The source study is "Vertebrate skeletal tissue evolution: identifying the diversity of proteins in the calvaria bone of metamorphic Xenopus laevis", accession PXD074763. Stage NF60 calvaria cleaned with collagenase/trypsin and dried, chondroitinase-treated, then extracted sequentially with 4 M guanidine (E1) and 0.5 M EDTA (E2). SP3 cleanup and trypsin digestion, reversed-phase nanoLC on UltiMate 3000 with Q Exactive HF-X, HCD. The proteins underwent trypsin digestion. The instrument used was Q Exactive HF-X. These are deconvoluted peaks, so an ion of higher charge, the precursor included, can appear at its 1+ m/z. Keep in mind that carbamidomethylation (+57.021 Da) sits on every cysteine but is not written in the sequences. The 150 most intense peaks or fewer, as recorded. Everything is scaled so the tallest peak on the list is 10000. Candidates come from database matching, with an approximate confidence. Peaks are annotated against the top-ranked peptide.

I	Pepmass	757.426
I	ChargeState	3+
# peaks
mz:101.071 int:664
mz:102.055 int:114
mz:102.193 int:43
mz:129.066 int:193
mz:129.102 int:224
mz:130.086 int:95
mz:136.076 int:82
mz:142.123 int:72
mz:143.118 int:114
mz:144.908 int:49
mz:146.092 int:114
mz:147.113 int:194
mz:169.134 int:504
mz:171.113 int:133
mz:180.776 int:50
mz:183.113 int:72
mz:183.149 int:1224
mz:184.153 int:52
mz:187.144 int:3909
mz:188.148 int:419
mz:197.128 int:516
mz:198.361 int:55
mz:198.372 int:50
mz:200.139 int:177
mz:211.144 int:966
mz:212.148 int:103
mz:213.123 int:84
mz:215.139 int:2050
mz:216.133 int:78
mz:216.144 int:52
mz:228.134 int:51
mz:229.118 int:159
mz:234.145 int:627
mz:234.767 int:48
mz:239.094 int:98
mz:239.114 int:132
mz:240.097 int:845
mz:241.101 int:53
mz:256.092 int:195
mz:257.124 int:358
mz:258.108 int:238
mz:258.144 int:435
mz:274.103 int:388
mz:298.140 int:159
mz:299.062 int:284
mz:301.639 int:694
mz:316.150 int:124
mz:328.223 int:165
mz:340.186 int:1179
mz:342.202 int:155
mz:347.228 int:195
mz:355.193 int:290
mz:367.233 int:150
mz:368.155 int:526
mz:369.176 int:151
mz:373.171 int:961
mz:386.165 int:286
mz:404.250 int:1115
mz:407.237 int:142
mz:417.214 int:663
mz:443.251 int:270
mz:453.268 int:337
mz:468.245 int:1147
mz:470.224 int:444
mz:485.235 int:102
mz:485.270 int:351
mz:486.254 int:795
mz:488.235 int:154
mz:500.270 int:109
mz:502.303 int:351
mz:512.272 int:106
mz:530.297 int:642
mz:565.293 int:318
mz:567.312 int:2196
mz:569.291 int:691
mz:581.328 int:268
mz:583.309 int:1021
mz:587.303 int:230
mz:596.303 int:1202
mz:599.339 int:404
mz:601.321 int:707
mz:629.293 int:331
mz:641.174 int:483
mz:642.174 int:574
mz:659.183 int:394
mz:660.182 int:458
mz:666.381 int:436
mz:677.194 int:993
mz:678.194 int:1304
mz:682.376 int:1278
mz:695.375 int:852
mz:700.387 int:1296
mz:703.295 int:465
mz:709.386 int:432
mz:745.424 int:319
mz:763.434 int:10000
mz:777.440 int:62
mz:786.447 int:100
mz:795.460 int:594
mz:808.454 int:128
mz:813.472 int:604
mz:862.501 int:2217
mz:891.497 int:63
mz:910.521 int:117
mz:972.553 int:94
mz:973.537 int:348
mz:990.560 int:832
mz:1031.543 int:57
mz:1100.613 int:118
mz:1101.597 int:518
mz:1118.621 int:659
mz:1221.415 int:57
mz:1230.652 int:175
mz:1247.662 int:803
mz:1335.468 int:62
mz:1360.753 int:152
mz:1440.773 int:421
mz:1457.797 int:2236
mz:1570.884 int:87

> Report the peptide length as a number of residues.
Number of residues: 21.

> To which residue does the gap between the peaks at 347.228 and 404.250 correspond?
The match is glycine (G): gap 57.022, residue mass 57.021.

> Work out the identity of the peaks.
147.113,y1
234.145,y2
347.228,y3
404.250,y4
567.312,y5
666.381,y6
763.434,y7
862.501,y8
990.560,y9
1118.621,y10
1247.662,y11
1360.753,y12
1457.797,y13
1570.884,y14
215.139,b2
328.223,b3
443.251,b4
601.321,b6
700.387,b7
813.472,b8
910.521,b9
129.102,y1-18
130.086,y1-17
216.133,y2-18
745.424,y7-18
972.553,y9-18
973.537,y9-17
1100.613,y10-18
1101.597,y10-17
1440.773,y13-17
197.128,b2-18
512.272,b5-18
583.309,b6-18
682.376,b7-18
795.460,b8-18
187.144,a2
143.118,int AV-28
171.113,int AV
183.149,int LP-28
200.139,int QV-28
211.144,int LP
228.134,int QV
229.118,int ID
240.097,int EQ-18
256.092,int DSA-18
257.124,int QQ
258.108,int EQ
258.144,int SAV
274.103,int DSA
298.140,int IDS-18
316.150,int IDS
340.186,int PIE
342.202,int IID
368.155,int EQQ-18
373.171,int DSAV
386.165,int EQQ
417.214,int PVYG
453.268,int LPIE
468.245,int PIEQ
485.235,int EQQV
530.297,int PVYGL
596.303,int PIEQQ
695.375,int PIEQQV
101.071,Imm-Q
102.055,Imm-E
136.076,Imm-Y
184.153,int LP-28 isotope
188.148,a2 isotope
212.148,int LP isotope
216.144,b2 isotope
241.101,int EQ-18 isotope

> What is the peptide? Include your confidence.
TIIDSAVLPIEQQVPVYGLSK
P(correct): 99%